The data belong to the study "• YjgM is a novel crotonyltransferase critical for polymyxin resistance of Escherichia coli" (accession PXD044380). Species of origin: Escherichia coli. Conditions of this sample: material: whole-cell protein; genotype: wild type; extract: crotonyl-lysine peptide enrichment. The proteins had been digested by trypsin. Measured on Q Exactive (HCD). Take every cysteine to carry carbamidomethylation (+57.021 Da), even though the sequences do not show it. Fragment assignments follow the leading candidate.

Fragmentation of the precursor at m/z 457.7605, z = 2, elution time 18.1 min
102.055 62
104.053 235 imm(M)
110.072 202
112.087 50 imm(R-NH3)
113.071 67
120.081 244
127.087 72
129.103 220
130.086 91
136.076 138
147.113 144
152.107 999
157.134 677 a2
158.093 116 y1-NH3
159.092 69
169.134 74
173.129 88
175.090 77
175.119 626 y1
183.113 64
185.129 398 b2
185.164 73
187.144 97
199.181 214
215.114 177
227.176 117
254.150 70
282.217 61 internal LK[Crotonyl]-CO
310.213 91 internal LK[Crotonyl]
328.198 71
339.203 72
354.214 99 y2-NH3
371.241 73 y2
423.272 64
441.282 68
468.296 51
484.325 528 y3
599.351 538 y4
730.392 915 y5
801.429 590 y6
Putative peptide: LAMDLK[Crotonyl]R
How sure: 99%
Modified residues: crotonylation on K6 | Monoisotopic mass: 913.5055 Da | Share of listed intensity explained: 58% | Backbone bonds with an ion: 6 of 6 | Organism: Escherichia coli | Measured neutral mass: 913.506 Da